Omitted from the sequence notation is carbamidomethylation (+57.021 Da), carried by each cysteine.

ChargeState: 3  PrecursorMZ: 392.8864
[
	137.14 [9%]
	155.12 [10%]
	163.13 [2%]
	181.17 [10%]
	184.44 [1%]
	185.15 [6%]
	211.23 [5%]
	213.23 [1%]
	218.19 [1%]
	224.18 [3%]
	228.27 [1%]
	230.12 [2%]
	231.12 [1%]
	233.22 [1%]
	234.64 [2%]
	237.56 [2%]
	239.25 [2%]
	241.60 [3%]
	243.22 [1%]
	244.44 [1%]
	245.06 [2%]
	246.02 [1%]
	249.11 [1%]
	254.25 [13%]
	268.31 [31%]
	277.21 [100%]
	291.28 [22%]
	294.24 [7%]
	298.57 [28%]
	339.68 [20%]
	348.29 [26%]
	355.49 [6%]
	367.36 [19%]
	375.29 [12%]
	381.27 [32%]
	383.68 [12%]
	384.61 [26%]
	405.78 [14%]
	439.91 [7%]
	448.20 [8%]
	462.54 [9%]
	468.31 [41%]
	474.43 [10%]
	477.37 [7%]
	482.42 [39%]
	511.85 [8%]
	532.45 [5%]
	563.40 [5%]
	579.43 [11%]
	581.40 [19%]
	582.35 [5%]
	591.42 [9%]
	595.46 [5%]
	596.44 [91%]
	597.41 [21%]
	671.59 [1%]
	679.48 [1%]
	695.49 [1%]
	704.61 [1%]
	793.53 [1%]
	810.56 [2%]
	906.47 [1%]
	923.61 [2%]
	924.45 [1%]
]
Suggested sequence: SK[+8.0142]DEINDLVK[+8.0142] (prob. 0.99)
PTMs: a heavy SILAC label on K2 and a heavy SILAC label on K10; Molecular formula: C37[13C]12H85N9[15N]4O19; Theoretical neutral mass: 1175.6369 Da; Bonds covered: 7 of 9; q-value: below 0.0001; Source protein: Pyrroline-5-carboxylate reductase (proC, Q99TZ0); Taxon: Staphylococcus aureus; Measured neutral mass: 1175.637 Da
Assignments:
- 596.44: y5
- 468.31: b4
- 482.42: y4
- 298.57: y5^2
- 348.29: b6^2
- 291.28: b5^2
- 597.41: y5 isotope
- 367.36: y3
- 581.40: b5
- 405.78: b7^2
- 254.25: y2
- 579.43: y5-NH3
- 155.12: y1
- 462.54: b8^2
- 137.14: y1-H2O
- 511.85: b9^2
- 477.37: y8^2
- 355.49: y6^2
- 563.40: b5-H2O
- 582.35: b5 isotope
- 224.18: b2
- 810.56: b7
- 234.64: b4^2

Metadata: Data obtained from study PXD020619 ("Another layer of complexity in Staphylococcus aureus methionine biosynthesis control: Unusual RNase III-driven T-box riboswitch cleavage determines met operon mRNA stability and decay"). Derived from Staphylococcus aureus subsp. aureus str. Newman. Sample conditions: strain: Newman; material: cells; medium: chemically defined medium without methionine; treatment: methionine addition after methionine deprivation; dose: 10 mM methionine. Proteolysis was carried out with trypsin. Fragments were measured at unit resolution, so match them within 0.5 m/z.